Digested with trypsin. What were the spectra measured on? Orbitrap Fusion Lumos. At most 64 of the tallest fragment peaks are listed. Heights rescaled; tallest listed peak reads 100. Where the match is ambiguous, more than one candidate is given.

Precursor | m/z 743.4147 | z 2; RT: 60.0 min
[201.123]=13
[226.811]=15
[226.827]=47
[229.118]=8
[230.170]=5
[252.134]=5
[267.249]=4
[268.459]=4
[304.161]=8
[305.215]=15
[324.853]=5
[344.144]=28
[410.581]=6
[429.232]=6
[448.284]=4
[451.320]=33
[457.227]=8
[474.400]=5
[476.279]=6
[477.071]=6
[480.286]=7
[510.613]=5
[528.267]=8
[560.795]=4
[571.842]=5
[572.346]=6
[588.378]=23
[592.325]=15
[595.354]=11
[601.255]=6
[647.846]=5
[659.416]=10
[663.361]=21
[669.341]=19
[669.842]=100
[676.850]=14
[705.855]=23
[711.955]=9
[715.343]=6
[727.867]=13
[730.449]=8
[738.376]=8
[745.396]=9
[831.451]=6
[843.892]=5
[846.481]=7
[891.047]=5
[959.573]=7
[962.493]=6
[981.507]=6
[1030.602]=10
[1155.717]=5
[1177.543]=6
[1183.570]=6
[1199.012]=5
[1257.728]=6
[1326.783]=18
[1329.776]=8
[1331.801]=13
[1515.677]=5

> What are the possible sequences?
DIDLALDAAHK(tmtpro) - 99%

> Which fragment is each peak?
451.320: y1, 588.378: y2, 659.416: y3, 730.449: y4, 571.842: y8++, 1257.728: y9, 229.118: b2, 344.144: b3, 457.227: b4, 528.267: b5, 738.376: b7-H2O, 201.123: a2, 429.232: a4, 305.215: whole tag, 572.346: y8++ iso1

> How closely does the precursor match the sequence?
The computed m/z is 743.4153; the error is therefore -0.7 ppm.

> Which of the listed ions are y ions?
y1, y2, y3, y4, y8 and y9.